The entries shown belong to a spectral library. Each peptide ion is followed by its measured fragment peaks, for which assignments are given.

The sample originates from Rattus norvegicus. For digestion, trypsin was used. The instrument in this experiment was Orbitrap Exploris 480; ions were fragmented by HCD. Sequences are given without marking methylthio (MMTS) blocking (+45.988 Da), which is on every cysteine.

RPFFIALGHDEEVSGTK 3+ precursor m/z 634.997
110.071 41 imm(H)
120.080 8 imm(F)
129.102 20 y1-H2O
130.086 12 y1-NH3
136.076 14
147.113 23 y1
157.108 7
175.119 13
187.071 5
248.161 6 y2
304.077 6
305.182 7 y3
316.096 26
334.107 9
366.713 7 b6 2+
375.131 9
385.117 21
392.214 13 y4
403.127 19
435.203 9
470.206 15
488.215 9
491.280 6 y5
498.199 14
499.298 10
501.230 33 y9 2+
506.227 19
516.207 8
520.296 12 b9 2+
529.739 21 y10 2+
548.295 10 b4
577.808 22 b10 2+
586.286 10 y11 2+
615.306 9
620.322 7 y6
628.992 24 precursor-H2O 3+
629.325 36 precursor-NH3 3+
642.331 13 b11 2+
651.278 7
661.383 13 b5
692.854 6
706.852 35 b12 2+
724.411 6
732.419 30 b6
734.348 100
738.342 5
749.367 15 y7
750.349 16
756.392 12 b13 2+
756.881 8
781.433 11
800.414 5
817.516 8
828.408 9 b15 2+
845.503 16 b7
847.427 18
848.443 10
851.427 6
864.394 40 y8
902.524 45 b8
934.466 37
936.457 6
1001.453 8 y9
1058.474 21 y10
Match confidence: 99%

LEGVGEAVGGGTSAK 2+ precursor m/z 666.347
110.071 6
129.102 18 y1-H2O
130.086 3 y1-NH3
136.076 4
147.113 7 y1
157.098 4 GV internal
159.091 23
170.060 16
175.119 4
187.070 8 EG internal
204.113 6
214.119 4 GVG internal
215.139 34 a2
218.150 3 y2
240.134 3
243.134 43 b2
253.130 4
258.109 5 GEA internal
285.135 3
286.140 5 EGV internal
298.116 6
300.156 43 b3
305.182 4 y3
315.142 3
325.151 3
343.164 3 EGVG internal
357.178 4 VGEA internal
371.229 26 a4
399.227 6 b4
428.250 3
440.216 3
463.251 3 y5
520.272 8 y6
536.278 3 y13-H2O 2+
546.267 4
559.270 7
559.763 3
577.294 52 y7
648.338 3
649.268 5
649.784 3
656.329 4 b7
657.336 8 precursor-H2O 2+
658.321 3
660.310 9
676.363 30 y8
691.342 4
696.380 3
747.398 36 y9
773.392 7
876.440 15 y10
884.449 3
902.435 7
915.456 5 y11-H2O
933.462 100 y11
1017.459 28
1032.535 8 y12
1048.526 3
1071.527 3
1089.553 47 y13
1117.519 3
1128.490 12
1145.514 6
1218.601 5 y14
Match confidence: 99%

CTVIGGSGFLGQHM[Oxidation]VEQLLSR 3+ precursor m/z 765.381
110.071 8 imm(H)
120.081 9 imm(F)
129.102 6
136.076 24
147.113 7
155.081 7
159.091 7
175.119 7 y1
177.101 5
183.149 4
185.164 15 VI-CO internal
201.124 9 TV internal
213.160 6 VI internal
223.057 12 a2
233.041 24 b2-H2O
242.113 13
244.166 10
251.052 21 b2
262.152 7 y2
327.203 8 VIGG internal
332.109 66 b3-H2O
337.189 6
350.121 21 b3
355.198 11
574.785 8
581.774 15
645.336 5
648.349 7
652.350 8
657.337 9 y11 2+
713.874 5 y12 2+
714.374 7 y12 2+ isotope
737.426 5
745.424 6 y6
747.420 19
756.371 8
815.924 10 y14 2+
819.462 4
844.481 5
855.953 9 y16-CH4SO 2+
859.444 10 y15 2+
859.933 5
875.454 7
884.460 45 y17-CH4SO 2+
887.952 21 y16 2+
907.454 9 y17-H2O 2+
916.460 100 y17 2+
927.508 5
932.568 6
941.001 22 y18-CH4SO 2+
972.491 5
973.003 46 y18 2+
988.504 5
991.528 8 y8
1022.531 8 y19 2+
1023.513 5
1051.516 5
1064.578 5
1065.482 5
1099.545 6
1128.585 11 y9
1174.540 29
1249.665 6 y11-CH4SO
1313.666 10 y11
Match confidence: 99%

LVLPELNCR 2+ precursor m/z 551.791
110.071 4
120.081 100
129.103 3
132.081 2
136.076 3
141.066 2
147.113 3
158.092 2 y1-NH3
159.077 5
175.119 7 y1
185.165 15 a2
187.071 8
199.181 2
201.123 7
207.113 3
209.139 11
213.160 20 b2
216.113 2
226.118 2
235.107 3
237.135 24
263.102 7
266.137 3
267.148 3
295.140 5
307.089 3 y2-NH3
313.151 5
324.116 12 y2
389.173 18 y6 2+
410.172 2
432.226 2
438.272 6
442.209 3
445.714 3 y7 2+
453.159 9
460.218 3
462.244 4
503.320 3
523.360 3
531.267 9
549.279 10
564.193 2
582.202 26
584.200 3
597.279 3
609.253 2
616.405 6
678.340 5
680.281 5 y5
695.284 21
696.350 12
706.433 2
722.318 9
729.493 2
777.338 34 y6
810.312 30
837.361 2
844.513 3
859.470 3
890.419 8 y7
915.559 3
957.380 12
958.403 8
959.424 4
Match confidence: 98%